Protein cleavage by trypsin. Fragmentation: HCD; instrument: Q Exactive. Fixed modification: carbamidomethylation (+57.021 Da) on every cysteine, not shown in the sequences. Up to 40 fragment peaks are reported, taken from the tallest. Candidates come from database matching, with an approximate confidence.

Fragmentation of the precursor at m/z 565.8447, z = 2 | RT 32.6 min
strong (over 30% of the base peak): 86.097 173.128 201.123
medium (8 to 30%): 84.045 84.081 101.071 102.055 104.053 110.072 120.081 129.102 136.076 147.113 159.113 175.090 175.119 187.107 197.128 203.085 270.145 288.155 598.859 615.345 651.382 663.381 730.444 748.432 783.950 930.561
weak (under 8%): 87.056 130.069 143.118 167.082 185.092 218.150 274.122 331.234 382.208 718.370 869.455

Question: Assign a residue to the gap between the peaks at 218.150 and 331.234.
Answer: The two peaks differ by 113.084; this matches leucine or isoleucine (L/I), residue mass 113.084.

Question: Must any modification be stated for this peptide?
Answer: Modifications to report: none.

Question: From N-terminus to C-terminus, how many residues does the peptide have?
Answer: A total of 12 residues.

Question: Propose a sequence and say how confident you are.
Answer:
1. SISIGAASIIAK (prob. 99%)

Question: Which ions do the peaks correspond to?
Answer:
y1: 147.113
y2: 218.150
y3: 331.234
y8: 730.444
y10: 930.561
b2: 201.123
b3: 288.155
y1-H2O: 129.102
b3-H2O: 270.145
a2: 173.128
immonium K-NH3: 84.081
immonium L/I: 86.097

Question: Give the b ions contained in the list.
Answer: b2 and b3.

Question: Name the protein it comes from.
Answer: Ribonuclease HII (rnhB, A0AAQ2UDH7), residues 215 to 226.

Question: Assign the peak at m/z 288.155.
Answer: The ion observed at m/z 288.155 is b3. It represents the first 3 residues (SIS), charge 1+.

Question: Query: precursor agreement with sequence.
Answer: The calculated value is m/z 565.8426, and the resulting error is +3.7 ppm.